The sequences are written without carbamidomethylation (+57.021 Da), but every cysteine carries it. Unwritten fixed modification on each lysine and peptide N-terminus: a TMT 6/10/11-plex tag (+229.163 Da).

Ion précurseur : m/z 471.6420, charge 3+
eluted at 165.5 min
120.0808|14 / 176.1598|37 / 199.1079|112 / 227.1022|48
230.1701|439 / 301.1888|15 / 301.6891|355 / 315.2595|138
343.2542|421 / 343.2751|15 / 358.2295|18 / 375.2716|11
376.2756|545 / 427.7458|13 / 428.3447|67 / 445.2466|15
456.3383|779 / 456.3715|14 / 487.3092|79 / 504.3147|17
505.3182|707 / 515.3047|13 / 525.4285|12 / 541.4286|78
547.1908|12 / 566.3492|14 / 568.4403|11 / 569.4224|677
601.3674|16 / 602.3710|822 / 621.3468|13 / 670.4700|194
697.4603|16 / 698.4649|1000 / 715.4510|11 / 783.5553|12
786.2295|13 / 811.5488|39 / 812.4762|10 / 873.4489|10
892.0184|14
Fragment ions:
376.2756  y1+
505.3182  y2+
602.3710  y3+
301.6891  y3++
715.4510  y4+
358.2295  y4++
343.2542  b1+
456.3383  b2+
569.4224  b3+
698.4649  b4+
811.5488  b5+
487.3092  y2-H2O+
315.2595  a1+
428.3447  a2+
541.4286  a3+
670.4700  a4+
783.5553  a5+
199.1079  int PE-CO
227.1022  int PE
230.1701  cleaved tag
First choice: LLLEIPEK (near certain)
Calculated mass: 1411.9056 Da
Error: -1.0 ppm
Protein's organism: Homo sapiens

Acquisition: Organism(s): Homo sapiens. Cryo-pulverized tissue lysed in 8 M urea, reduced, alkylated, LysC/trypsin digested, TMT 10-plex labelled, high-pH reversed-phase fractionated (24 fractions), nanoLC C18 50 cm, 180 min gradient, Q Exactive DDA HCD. Proteins were subjected to digestion with trypsin. Fragment spectra were generated by HCD and measured on Q Exactive.